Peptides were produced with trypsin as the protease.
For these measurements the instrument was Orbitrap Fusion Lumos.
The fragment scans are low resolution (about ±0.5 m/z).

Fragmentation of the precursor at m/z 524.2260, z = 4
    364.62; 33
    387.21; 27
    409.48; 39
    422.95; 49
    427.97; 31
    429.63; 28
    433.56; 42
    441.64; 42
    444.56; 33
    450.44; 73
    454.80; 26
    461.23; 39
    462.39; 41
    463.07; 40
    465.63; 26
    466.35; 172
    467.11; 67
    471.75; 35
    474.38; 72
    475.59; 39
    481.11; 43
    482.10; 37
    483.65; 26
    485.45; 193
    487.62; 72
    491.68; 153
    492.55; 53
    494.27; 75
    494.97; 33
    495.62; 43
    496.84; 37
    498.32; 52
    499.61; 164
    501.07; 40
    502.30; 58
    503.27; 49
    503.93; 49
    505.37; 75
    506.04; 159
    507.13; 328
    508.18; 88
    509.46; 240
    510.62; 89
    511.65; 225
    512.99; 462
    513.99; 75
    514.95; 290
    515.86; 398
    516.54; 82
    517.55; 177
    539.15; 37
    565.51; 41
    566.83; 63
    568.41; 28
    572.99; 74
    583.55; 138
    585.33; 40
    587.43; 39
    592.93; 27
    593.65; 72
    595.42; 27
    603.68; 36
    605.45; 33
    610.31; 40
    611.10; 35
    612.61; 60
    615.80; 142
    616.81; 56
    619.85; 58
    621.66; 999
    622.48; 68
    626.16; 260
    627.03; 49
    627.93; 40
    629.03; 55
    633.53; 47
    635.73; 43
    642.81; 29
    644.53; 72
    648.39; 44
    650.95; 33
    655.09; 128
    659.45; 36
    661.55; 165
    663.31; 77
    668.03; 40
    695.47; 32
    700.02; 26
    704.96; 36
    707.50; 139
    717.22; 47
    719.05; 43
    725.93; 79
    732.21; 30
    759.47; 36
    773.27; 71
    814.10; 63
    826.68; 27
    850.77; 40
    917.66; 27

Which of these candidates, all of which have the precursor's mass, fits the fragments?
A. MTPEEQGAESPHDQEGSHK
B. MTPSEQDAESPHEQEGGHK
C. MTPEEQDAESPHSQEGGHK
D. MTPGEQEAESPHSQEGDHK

D fits best.

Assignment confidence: 0.90
What each peak is:
621.66 → y_17^3
626.16 → b_6-H2O or y_11^2
517.55 → y_9^2
661.55 → y_12^2
655.09 → y_18^3
773.27 → b_7
585.33 → y_5
387.21 → b_4